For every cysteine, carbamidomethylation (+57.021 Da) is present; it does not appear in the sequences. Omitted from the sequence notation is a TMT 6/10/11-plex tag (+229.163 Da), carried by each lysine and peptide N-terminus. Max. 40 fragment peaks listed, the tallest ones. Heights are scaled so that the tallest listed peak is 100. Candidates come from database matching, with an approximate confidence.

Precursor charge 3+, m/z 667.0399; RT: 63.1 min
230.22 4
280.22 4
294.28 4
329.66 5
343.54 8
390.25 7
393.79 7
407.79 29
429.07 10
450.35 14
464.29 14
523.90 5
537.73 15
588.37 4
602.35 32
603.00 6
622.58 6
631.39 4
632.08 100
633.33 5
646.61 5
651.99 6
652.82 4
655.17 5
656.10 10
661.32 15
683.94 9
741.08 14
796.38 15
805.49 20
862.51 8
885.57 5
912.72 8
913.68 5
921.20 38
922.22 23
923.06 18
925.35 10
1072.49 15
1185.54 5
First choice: KVQIFEYNENTR
Assignment confidence: 99%
Other candidates: none
Molecular formula: C84[13C]8H145N21[15N]2O26
Mass error: +1.9 ppm
Bond coverage: 9 of 11
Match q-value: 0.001
Protein: Nucleoporin SEH1 (SEH1L, Q96EE3)
Position in protein: 196-207
Protein's organism: Homo sapiens
Specificity: one end was not made by the enzyme
Order taken from the database: V2-Q3, T11-R12
Peak annotations:
230.22 4 ?
280.22 4 ?
294.28 4 b1^2
329.66 5 ?
343.54 8 ?
390.25 7 y3
393.79 7 ?
407.79 29 b3^2
429.07 10 ?
450.35 14 ?
464.29 14 b4^2
523.90 5 ?
537.73 15 b5^2
588.37 4 ?
602.35 32 b6^2
603.00 6 ?
622.58 6 ?
631.39 4 ?
632.08 100 ?
633.33 5 ?
646.61 5 ?
651.99 6 ?
652.82 4 ?
655.17 5 ?
656.10 10 ?
661.32 15 prec-18^3
683.94 9 b7^2
741.08 14 b8^2
796.38 15 y6
805.49 20 b9^2
862.51 8 b10^2
885.57 5 ?
912.72 8 ?
913.68 5 ?
921.20 38 ?
922.22 23 ?
923.06 18 ?
925.35 10 y7
1072.49 15 y8
1185.54 5 y9

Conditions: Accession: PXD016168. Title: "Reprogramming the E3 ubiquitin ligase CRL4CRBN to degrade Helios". Organism: Homo sapiens. Sample conditions: run type: fraction series; strain: Jurkat; material: cells; health: T-cell acute lymphoblastic leukemia cell line; time: 4 hours; tmt channels: vehicle (DMSO) x3, ALV1 1 µM, ALV2 1 µM; fraction: 4. Proteolytic enzyme: trypsin. The peptide ions were fragmented by CID; the mass spectrometer was Orbitrap Fusion Lumos. MS2 resolution: low (0.5 m/z tolerance).